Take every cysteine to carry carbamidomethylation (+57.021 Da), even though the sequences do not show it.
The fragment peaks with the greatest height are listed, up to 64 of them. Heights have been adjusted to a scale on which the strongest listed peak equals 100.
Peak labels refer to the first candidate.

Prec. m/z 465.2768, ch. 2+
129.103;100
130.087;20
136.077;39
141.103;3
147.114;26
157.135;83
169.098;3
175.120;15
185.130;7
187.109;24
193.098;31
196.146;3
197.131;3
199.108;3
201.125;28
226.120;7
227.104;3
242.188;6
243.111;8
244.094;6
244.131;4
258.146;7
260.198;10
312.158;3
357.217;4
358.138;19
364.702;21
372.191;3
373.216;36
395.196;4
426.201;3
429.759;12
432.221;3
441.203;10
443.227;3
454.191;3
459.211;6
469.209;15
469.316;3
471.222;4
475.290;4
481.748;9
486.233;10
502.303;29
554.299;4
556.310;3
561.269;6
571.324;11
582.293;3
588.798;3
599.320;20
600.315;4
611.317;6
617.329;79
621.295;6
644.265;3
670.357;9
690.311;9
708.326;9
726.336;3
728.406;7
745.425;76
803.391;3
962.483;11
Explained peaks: y1 +K at 147.114, y2 +I at 260.198, y5 +GAN at 502.303, y6 +D at 617.329, y7 +K at 745.425, y7++ at 373.216, y8++ +I at 429.759, b2 +AI at 185.130, b6 at 556.310, b7 +N at 670.357, y1-H2O at 129.103, y1-NH3 at 130.087, y2-H2O at 242.188, y3-NH3 at 357.217, y6-H2O at 599.320, y7-NH3++ at 364.702, a2 at 157.135, int(GAN) at 243.111, int(DGA) at 244.094, int(KD) at 244.131, int(DGAN) at 358.138, int(KDGA) at 372.191
Plausible peptides:
* AIKDGANIK 0.99
Chemical formula: C40H72N12O13 | Monoisotopic mass: 928.5342 Da | Precursor error: +5.2 ppm | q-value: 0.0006 | Neutral mass: 928.539 Da | Stretches of unproven order: G5-A6

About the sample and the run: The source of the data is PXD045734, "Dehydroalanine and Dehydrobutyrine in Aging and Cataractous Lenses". The biological source of the sample is Homo sapiens. Conditions of this sample: material: lens fiber cells; extract: urea-insoluble fraction. Enzymatic digestion was performed using trypsin. MS2 spectra: HCD, acquired on Q Exactive.